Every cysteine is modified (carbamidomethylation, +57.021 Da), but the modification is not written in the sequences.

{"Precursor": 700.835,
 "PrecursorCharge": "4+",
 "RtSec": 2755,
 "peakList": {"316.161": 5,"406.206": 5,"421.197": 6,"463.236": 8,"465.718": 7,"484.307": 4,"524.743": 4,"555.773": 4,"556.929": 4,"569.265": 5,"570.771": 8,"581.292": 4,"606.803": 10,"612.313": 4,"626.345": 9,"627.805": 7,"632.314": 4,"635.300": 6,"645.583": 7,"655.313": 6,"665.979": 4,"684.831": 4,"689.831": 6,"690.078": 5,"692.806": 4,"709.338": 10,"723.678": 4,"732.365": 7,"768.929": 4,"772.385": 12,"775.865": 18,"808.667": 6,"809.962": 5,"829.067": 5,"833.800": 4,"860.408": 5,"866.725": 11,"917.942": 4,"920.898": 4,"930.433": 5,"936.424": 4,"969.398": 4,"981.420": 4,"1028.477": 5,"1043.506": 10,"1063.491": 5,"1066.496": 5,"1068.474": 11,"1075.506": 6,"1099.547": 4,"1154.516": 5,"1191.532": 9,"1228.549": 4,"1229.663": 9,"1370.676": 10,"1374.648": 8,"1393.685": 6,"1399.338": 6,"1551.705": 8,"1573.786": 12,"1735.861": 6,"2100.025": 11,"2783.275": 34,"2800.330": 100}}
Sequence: STQDTVIALDALSAYWIASHTTEER and a sodium ion in place of a proton (+21.982 Da), position not fixed by the fragments
Conf.: about even
What each peak is:
  421.197 y7-H2O++
  465.718 y8++
  635.300 y5
  723.678 y19+++
  775.865 y13++
  930.433 y8
  936.424 y16++
  1028.477 y18++
  1043.506 y9
  1066.496 b10
  1374.648 y11-H2O
  2800.330 parent

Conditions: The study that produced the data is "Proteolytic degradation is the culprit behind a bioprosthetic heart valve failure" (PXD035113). Sample: Homo sapiens. The enzyme used for digestion was trypsin. Instrument of acquisition: maXis.